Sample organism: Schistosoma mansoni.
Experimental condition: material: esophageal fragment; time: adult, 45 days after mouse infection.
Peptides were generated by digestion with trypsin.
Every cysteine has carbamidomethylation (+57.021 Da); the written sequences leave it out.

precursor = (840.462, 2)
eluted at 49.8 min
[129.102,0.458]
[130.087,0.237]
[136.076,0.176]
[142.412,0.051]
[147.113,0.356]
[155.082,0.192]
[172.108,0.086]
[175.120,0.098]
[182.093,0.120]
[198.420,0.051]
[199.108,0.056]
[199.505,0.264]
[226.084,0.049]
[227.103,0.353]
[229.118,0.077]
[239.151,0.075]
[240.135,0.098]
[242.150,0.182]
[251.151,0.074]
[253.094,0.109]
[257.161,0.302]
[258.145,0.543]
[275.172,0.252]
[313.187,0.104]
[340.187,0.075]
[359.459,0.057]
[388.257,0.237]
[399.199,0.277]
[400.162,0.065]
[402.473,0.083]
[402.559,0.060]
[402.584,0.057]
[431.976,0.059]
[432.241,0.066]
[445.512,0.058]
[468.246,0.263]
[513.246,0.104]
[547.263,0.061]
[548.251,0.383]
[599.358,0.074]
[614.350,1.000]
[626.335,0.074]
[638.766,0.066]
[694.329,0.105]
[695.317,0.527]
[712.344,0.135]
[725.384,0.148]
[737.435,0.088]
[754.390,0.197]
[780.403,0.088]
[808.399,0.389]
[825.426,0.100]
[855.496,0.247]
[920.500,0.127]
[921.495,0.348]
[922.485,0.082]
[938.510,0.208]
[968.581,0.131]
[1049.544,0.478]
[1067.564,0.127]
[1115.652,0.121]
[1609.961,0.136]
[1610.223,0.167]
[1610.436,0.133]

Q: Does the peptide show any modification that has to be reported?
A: No modification to report.

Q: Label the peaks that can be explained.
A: [(147.113, "y1+ +K"), (275.172, "y2+ +Q"), (388.257, "y3+ +I"), (614.350, "y5+ +PE"), (855.496, "y7+ +LQ"), (968.581, "y8+ +I"), (1115.652, "y9+ +F"), (313.187, "b3+ +QAI"), (712.344, "b6+ +HDF"), (825.426, "b7+ +I"), (938.510, "b8+ +L"), (129.102, "y1-H2O+"), (130.087, "y1-NH3+"), (257.161, "y2-H2O+"), (258.145, "y2-NH3+"), (725.384, "y6-NH3+"), (182.093, "b2-H2O+"), (432.241, "b4-H2O+"), (547.263, "b5-H2O+"), (548.251, "b5-NH3+"), (694.329, "b6-H2O+"), (695.317, "b6-NH3+"), (808.399, "b7-NH3+"), (920.500, "b8-H2O+"), (1049.544, "b9-NH3+"), (172.108, "a2+"), (199.108, "internal PE-CO"), (227.103, "internal PE"), (242.150, "internal LQ"), (251.151, "internal IH"), (253.094, "internal HD"), (340.187, "internal PEI"), (400.162, "internal HDF"), (468.246, "internal LQPE"), (513.246, "internal IHDF")]

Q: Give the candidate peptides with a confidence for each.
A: {"QAIHDFILQPEIQK": 0.99}